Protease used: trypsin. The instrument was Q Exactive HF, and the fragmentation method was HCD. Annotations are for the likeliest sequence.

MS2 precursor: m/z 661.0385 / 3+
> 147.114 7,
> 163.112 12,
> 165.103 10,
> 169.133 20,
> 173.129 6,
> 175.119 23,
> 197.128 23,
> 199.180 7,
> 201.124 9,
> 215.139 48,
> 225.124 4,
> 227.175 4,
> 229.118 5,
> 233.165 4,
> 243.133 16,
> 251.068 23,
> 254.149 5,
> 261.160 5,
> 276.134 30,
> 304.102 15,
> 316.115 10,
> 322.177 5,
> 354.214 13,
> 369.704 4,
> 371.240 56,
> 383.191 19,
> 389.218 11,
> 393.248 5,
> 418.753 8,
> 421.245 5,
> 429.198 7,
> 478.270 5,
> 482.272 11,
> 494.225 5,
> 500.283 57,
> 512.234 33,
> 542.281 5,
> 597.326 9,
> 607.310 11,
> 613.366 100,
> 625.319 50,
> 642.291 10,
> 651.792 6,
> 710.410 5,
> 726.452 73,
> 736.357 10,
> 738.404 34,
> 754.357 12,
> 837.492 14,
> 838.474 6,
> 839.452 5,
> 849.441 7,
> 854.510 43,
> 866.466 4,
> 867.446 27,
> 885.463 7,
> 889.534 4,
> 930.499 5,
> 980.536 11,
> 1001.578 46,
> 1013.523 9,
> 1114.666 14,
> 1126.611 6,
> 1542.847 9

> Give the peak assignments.
175.12 is y1, 371.24 is y3, 500.28 is y4, 613.37 is y5, 726.45 is y6, 854.51 is y7, 1001.58 is y8, 1114.67 is y9, 1542.85 is y13, 243.13 is b2, 625.32 is b6, 754.36 is b7, 867.45 is b8, 980.54 is b9, 354.21 is y3-NH3, 482.27 is y4-H2O, 418.75 is y7-H2O²⁺, 225.12 is b2-H2O, 322.18 is b3-H2O, 421.25 is b4-H2O, 478.27 is b5-H2O, 607.31 is b6-H2O, 736.36 is b7-H2O, 849.44 is b8-H2O, 215.14 is a2, 597.33 is a6, 839.45 is a8, 169.13 is int PV-CO, 197.13 is int PV, 199.18 is int II-CO, 227.18 is int II, 233.17 is int IF-CO, 254.15 is int PVG, 261.16 is int IF, 276.13 is int FQ, 316.12 is int GEE, 383.19 is int PVGE, 389.22 is int IFQ, 429.20 is int GEEI, 512.23 is int PVGEE

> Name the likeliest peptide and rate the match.
ELPVGEEIIFQLIEPVR (confidence 99%)